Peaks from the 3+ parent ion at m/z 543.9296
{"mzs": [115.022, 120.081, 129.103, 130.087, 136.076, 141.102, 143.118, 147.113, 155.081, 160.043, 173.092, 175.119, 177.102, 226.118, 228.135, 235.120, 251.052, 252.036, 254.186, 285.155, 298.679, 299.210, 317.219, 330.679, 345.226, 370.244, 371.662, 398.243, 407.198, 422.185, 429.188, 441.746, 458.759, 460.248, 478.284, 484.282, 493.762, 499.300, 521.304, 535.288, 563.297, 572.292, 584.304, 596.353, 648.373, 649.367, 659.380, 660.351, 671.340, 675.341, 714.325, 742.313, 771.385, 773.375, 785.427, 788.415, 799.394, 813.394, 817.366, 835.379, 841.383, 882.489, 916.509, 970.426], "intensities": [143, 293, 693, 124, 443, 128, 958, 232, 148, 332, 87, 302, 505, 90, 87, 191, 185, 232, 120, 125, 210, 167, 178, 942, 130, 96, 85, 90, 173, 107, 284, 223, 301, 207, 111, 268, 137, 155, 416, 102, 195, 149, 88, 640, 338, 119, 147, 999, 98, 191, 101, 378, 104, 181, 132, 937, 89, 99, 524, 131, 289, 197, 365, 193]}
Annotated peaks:
- imm Y, 136.076
- y1, 175.119
- y6-CH4SO++, 298.679
- y6++, 330.679
- b6++, 371.662
- b3, 429.188
- y5-CH4SO, 499.300
- y5, 563.297
- y6-CH4SO, 596.353
- y6, 660.351
- a6, 714.325
- b6, 742.313
- y7-H2O, 771.385
- a7, 813.394
- b7, 841.383
- b8, 970.426
Assignment: YQHPSEVEPGM(ox)LAR
How sure: 90%
Molecular formula: C70H108N20O23S; Calculated monoisotopic mass: 1628.7617 Da; Error: +3.2 ppm; Explained intensity: 33%; Bonds covered: 6 of 13; Precursor neutral mass: 1628.767 Da

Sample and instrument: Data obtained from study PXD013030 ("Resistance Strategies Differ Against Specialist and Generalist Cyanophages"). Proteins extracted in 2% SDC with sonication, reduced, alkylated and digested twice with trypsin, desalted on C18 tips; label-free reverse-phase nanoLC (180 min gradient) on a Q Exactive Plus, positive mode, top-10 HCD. Recorded for this sample: organism: Synechococcus; treatment: cyanophage infection. Peptides were produced with trypsin as the protease. Ion dissociation was performed by HCD.